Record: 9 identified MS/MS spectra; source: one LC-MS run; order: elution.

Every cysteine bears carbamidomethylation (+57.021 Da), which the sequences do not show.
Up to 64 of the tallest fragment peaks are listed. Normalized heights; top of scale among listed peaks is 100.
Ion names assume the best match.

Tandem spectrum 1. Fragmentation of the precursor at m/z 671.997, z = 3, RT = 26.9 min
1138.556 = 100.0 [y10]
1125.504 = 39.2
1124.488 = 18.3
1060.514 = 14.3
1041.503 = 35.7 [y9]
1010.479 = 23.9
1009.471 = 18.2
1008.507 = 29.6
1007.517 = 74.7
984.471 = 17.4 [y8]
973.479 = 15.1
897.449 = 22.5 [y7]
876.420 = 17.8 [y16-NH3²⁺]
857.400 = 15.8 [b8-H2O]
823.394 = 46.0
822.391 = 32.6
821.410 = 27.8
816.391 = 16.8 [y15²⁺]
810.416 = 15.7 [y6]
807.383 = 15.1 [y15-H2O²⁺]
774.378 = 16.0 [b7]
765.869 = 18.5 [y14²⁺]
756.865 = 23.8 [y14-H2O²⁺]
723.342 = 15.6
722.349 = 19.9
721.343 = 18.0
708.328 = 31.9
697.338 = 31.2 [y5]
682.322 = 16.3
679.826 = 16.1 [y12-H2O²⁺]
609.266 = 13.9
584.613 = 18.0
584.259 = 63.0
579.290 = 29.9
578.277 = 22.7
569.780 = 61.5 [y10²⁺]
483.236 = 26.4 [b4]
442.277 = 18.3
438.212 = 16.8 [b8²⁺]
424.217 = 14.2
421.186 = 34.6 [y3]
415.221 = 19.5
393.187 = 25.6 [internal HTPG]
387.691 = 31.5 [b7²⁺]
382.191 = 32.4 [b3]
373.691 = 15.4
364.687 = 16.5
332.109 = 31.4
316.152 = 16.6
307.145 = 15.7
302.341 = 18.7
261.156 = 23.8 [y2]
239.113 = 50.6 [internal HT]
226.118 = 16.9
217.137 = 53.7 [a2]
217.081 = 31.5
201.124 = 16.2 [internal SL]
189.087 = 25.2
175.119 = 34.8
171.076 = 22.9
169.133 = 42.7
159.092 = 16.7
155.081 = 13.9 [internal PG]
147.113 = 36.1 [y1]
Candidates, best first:
  IMHTPGHTPGSSLLYCNK picked at isotope +1 - confident

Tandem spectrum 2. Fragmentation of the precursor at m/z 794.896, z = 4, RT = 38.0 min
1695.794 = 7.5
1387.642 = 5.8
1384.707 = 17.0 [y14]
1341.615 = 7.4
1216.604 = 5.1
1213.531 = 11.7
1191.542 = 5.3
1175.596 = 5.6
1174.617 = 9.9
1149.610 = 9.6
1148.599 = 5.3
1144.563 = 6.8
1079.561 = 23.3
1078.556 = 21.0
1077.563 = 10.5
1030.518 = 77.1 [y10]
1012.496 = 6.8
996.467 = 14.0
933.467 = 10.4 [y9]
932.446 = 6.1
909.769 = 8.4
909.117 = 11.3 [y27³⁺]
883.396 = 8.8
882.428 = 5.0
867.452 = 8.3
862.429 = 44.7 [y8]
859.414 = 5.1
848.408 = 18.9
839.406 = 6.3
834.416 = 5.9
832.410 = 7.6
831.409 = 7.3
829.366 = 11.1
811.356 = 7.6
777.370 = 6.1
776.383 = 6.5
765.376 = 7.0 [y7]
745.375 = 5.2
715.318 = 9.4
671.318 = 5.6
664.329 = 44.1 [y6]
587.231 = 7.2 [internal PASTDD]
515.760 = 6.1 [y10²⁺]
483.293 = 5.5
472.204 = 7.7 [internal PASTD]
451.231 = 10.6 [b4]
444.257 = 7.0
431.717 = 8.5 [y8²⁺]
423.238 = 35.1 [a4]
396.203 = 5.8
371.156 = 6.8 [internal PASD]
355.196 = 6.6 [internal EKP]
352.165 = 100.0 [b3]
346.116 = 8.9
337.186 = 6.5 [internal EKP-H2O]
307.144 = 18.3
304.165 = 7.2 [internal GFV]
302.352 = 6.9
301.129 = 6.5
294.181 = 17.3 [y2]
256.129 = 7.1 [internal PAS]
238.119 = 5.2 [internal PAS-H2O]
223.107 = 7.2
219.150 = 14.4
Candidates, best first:
  FGFVPASTDDKNPTGEKPASVPAPTPASDFK picked at isotope +1 - probable

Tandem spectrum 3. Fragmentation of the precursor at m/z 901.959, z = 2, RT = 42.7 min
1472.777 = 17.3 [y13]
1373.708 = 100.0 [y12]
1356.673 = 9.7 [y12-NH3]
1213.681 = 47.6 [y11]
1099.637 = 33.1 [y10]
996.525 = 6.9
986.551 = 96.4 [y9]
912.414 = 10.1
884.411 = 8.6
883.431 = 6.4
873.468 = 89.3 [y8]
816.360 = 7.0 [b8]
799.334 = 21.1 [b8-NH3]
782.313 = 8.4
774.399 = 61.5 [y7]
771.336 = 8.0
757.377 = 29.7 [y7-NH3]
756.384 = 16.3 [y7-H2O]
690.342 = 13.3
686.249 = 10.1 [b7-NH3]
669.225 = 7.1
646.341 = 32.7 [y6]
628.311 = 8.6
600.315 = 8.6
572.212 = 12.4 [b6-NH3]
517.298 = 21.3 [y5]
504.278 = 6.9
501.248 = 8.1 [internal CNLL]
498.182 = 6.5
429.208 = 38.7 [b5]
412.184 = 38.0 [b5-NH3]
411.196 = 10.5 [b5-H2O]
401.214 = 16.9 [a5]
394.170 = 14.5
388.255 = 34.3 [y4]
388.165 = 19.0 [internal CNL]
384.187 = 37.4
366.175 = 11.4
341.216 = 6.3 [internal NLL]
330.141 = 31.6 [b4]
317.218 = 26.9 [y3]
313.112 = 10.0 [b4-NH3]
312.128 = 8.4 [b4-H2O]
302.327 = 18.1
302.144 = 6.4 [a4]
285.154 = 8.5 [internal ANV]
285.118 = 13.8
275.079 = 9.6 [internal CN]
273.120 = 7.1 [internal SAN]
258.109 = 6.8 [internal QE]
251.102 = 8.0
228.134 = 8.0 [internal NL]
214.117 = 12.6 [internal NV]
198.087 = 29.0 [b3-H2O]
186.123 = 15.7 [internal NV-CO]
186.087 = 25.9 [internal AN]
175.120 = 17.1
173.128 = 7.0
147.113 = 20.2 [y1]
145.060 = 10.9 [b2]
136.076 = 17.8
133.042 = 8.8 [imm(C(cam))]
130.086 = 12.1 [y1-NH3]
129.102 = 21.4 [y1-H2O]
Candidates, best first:
  GSANVCNLLVQEEAGLK picked at isotope +1 - confident

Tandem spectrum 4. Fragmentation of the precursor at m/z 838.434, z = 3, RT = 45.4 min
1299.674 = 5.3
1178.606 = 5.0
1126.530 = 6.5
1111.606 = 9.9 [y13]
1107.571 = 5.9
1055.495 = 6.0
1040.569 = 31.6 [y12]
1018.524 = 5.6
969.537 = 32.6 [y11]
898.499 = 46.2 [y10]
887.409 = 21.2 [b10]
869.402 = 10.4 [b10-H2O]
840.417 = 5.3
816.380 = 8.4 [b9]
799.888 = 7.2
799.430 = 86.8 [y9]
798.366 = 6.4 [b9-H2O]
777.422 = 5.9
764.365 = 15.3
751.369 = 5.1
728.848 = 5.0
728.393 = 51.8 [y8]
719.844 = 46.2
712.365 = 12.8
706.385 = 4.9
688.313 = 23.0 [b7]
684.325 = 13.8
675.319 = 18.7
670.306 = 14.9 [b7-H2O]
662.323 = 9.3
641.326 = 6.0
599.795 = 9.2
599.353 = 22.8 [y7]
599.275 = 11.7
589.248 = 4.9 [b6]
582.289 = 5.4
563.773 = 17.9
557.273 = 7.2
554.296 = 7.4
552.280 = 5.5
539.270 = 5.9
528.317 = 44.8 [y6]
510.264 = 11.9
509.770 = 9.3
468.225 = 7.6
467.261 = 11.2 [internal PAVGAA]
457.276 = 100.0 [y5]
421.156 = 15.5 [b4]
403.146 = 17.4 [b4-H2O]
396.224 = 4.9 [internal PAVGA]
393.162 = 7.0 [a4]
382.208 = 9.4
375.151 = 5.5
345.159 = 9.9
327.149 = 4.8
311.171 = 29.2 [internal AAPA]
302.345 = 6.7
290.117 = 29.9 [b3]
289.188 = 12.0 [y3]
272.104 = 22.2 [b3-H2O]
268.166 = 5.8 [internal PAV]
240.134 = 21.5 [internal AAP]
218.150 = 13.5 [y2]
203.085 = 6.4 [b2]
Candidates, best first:
  MASMPAVGAAP(ox)AAASTAAAVAEAAPAAAK picked at isotope +1 - probable

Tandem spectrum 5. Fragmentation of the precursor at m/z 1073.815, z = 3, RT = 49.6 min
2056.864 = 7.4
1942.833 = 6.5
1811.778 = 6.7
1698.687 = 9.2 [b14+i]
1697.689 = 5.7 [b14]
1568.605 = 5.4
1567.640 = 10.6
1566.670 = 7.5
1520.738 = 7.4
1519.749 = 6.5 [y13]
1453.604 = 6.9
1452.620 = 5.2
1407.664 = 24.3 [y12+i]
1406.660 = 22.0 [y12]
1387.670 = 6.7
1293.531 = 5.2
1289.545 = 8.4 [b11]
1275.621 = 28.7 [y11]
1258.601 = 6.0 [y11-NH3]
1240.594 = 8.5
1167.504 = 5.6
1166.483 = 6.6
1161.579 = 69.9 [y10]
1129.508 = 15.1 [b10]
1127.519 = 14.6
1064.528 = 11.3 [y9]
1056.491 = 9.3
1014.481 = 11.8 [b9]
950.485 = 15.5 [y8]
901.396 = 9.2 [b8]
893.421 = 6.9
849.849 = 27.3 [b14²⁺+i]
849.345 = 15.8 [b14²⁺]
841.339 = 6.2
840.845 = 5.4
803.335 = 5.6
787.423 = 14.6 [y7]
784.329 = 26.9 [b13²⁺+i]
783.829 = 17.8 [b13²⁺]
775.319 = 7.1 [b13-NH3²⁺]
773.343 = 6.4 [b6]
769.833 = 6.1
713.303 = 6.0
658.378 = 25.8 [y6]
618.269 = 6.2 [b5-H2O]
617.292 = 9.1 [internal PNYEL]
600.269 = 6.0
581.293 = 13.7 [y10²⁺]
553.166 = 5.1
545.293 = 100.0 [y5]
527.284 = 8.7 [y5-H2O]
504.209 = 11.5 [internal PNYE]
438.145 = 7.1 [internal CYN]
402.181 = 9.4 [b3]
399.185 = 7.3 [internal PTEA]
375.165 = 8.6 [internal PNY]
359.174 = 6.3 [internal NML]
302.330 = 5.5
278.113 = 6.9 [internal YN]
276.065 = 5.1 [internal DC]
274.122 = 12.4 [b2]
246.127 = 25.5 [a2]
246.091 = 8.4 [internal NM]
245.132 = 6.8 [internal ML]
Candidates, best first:
  CIQSFHGALDCYNMLMNPNYELPTEAK picked at isotope +3 - confident

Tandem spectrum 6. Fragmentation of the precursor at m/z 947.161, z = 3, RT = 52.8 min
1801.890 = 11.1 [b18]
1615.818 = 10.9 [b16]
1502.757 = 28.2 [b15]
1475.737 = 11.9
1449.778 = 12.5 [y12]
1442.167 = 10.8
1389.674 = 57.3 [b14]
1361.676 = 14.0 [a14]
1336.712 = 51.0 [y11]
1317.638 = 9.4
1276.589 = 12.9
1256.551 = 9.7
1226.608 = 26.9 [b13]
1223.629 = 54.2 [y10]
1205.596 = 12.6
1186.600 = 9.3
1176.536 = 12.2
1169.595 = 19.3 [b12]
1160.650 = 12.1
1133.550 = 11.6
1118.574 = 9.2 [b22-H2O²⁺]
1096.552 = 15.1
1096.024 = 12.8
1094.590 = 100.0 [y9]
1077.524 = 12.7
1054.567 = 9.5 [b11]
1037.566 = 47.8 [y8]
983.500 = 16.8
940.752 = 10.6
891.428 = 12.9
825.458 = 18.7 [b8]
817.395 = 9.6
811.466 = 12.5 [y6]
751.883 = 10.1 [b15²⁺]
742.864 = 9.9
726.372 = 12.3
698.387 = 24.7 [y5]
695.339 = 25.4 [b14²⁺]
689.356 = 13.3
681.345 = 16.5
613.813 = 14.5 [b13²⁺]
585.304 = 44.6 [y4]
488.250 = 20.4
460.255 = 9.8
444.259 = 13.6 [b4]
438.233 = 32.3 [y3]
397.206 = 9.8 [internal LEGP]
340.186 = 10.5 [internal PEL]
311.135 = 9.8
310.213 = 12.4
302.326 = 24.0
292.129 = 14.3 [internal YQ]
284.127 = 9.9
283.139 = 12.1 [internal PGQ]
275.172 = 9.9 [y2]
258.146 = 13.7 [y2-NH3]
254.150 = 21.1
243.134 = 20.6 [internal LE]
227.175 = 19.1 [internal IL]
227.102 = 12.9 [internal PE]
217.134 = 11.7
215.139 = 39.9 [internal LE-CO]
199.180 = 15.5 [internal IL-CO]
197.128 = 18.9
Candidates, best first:
  ISSRPGQVGTADGYILEGPELLFYQK picked at isotope +1 - confident

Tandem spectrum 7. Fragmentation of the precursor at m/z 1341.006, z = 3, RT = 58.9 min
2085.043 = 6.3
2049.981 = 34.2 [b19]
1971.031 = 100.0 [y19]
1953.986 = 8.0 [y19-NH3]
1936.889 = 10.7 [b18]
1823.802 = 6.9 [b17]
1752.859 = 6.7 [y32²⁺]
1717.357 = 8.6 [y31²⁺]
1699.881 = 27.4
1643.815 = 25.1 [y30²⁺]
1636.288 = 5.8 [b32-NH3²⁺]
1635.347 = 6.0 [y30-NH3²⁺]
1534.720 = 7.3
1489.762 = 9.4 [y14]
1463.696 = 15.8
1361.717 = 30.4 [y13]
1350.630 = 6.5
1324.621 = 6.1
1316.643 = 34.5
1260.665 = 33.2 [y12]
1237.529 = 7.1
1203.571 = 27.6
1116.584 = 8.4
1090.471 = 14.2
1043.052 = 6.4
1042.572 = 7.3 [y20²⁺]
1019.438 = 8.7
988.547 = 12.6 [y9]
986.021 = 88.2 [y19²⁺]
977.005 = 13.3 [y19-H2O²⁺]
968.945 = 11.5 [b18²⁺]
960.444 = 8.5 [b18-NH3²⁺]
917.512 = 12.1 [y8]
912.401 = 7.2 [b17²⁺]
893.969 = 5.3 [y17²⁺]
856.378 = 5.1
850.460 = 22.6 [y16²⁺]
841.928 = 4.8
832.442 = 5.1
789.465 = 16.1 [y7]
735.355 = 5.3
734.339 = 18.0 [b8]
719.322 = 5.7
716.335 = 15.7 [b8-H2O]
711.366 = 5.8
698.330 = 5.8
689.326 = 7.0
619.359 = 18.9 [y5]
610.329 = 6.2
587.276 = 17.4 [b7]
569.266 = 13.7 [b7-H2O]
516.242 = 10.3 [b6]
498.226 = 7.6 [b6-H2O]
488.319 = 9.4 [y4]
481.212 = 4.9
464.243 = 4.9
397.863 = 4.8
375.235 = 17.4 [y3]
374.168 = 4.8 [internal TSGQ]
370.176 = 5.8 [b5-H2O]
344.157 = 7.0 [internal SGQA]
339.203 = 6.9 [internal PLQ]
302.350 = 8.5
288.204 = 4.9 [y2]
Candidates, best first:
  AATSGQAFPQCVFSHYALIPSSPLQTGSQAQGIMLSIR picked at isotope +1 - probable

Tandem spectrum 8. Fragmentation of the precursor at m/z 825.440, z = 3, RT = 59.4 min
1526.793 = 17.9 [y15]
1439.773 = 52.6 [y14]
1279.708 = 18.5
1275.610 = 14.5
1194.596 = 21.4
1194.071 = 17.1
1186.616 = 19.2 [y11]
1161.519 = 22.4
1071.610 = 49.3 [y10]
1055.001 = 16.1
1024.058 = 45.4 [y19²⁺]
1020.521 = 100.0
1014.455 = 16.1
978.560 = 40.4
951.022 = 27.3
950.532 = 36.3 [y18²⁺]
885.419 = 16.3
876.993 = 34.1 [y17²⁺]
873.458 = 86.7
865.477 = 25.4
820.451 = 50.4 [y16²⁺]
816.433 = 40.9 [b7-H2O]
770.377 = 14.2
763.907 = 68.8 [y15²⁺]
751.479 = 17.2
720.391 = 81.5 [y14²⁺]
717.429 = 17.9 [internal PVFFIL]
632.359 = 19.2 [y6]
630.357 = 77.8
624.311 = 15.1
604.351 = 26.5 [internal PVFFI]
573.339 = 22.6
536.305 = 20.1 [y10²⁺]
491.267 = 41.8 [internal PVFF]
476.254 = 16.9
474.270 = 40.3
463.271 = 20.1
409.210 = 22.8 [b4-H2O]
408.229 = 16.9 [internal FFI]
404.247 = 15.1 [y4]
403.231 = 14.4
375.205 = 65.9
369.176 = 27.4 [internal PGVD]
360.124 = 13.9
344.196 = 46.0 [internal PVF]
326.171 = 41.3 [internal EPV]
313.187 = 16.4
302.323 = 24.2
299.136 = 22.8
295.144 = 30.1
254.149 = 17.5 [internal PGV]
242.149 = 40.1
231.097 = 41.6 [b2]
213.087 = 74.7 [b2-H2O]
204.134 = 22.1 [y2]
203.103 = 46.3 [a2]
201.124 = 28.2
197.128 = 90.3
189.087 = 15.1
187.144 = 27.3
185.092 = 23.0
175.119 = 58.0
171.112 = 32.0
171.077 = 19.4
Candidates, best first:
  TEPVFFILSPGVDPVKDVESLGK picked at isotope +1 - probable

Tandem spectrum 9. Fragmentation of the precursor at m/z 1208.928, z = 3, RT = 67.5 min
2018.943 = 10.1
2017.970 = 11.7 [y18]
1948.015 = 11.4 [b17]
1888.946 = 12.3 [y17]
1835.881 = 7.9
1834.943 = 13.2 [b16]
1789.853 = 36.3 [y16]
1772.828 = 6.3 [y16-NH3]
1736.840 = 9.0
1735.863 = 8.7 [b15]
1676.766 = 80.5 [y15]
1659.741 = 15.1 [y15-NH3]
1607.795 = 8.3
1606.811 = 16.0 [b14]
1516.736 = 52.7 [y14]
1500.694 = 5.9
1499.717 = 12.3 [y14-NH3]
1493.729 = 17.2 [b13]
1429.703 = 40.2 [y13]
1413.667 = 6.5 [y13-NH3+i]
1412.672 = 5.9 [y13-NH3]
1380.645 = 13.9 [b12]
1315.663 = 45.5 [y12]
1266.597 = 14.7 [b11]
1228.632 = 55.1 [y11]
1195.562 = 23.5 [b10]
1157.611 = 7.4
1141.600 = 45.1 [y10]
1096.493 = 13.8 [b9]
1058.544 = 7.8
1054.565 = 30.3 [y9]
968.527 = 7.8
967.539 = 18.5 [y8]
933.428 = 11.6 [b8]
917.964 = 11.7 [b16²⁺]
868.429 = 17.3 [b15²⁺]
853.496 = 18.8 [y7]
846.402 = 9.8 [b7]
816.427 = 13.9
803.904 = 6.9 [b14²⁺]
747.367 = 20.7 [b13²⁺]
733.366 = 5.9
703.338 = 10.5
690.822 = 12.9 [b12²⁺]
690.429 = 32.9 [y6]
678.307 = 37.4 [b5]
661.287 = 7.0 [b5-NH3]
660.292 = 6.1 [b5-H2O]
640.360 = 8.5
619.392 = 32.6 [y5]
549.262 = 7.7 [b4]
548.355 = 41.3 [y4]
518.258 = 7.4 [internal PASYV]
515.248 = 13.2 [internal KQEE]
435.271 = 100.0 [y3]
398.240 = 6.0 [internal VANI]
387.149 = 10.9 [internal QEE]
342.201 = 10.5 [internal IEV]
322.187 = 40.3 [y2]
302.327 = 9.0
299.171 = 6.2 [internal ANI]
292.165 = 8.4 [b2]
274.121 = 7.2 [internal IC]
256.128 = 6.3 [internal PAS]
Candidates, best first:
  YKQEEPASYVANIIEVICSNSSSSNYAAILFR picked at isotope +1 - confident

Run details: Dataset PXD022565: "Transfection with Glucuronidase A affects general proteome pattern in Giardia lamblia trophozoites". The sample under study is from Giardia duodenalis assemblage B. Trophozoite pellets lysed in 8 M urea, reduced, alkylated, acetone precipitated, trypsin digested; 500 ng injected in triplicate on EASY-nLC 1000 C18 60 min gradient, Q Exactive HF, top-15 data-dependent acquisition. Sample conditions: strain: WBC6; material: trophozoites; genotype: wild type (untransfected); medium: modified TYI-S-33. Digest: trypsin. Instrument = Q Exactive HF; fragmentation = HCD.